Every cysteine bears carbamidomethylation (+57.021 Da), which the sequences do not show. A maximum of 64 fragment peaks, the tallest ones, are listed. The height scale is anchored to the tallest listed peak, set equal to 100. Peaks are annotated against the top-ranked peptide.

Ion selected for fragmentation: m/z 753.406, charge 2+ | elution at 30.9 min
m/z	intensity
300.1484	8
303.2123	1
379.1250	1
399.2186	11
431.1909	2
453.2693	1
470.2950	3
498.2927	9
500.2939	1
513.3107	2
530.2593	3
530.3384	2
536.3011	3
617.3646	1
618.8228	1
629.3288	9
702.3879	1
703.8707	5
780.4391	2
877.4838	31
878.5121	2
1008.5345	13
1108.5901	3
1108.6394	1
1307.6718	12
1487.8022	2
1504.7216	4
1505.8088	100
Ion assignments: 303.2123 y2 +KR; 530.3384 y5 +GGL; 617.3646 y6 +S; 780.4391 y7 +Y; 877.4838 y8 +P; 1008.5345 y9 +M; 498.2927 b5; 629.3288 b6 +M; 513.3107 y5-NH3; 470.2950 a5; 1505.8088 precursor
Sequence: AVAE[+14.0157]LMPYSGGLKR, 35%; alternatively something else, 65%
Measured neutral mass: 1504.797 Da

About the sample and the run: The digesting enzyme was trypsin.